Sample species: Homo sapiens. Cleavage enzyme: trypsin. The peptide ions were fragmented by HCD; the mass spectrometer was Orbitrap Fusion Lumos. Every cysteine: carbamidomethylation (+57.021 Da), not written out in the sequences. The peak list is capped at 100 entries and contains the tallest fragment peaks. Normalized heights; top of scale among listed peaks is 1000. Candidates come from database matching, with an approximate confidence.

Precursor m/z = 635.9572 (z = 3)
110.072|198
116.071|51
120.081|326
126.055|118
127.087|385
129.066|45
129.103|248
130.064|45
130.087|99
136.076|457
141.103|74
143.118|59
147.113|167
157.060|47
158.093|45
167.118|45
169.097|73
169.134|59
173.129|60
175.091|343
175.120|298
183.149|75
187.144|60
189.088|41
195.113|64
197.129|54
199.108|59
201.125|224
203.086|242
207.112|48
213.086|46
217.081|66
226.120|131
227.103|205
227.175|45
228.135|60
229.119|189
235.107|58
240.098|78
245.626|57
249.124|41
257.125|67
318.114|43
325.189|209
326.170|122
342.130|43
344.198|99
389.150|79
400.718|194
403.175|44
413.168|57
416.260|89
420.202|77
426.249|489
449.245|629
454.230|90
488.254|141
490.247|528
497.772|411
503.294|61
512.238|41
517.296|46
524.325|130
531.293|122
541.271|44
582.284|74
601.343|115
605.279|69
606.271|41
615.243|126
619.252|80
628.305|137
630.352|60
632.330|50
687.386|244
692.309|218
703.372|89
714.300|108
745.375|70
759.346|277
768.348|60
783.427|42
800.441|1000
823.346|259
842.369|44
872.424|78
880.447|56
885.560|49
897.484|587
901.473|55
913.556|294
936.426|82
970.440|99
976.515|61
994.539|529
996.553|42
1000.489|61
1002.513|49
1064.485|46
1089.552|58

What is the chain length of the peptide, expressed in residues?
Length: 17 residues.

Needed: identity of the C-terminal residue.
That is arginine (R).

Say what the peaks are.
{"175.120": "y(1)", "490.247": "y(4)", "245.626": "y(4)++", "605.279": "y(5)", "692.309": "y(6)", "823.346": "y(7)", "936.426": "y(8)", "1064.485": "y(9)", "759.346": "y(13)++", "203.086": "b(2)", "389.150": "b(4)", "615.243": "b(6)", "714.300": "b(7)", "842.369": "b(8)", "970.440": "b(9)", "158.093": "y(1)-NH3", "426.249": "y(4)-CH4SO", "541.271": "y(5)-CH4SO", "628.305": "y(6)-CH4SO", "403.175": "y(7)-H2O++", "1000.489": "y(9)-CH4SO", "175.091": "a(2)", "318.114": "int. MAD", "326.170": "int. PEV", "342.130": "int. DPE", "413.168": "int. ADPE", "454.230": "int. PEVQ"}

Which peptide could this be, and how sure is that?
- AMADPEVQQIMSDPAM[Oxidation]R [0.99]

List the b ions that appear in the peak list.
b2, b4, b6, b7, b8 and b9.

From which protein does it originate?
Stress-induced-phosphoprotein 1 (STIP1, P31948), residues 489 to 505.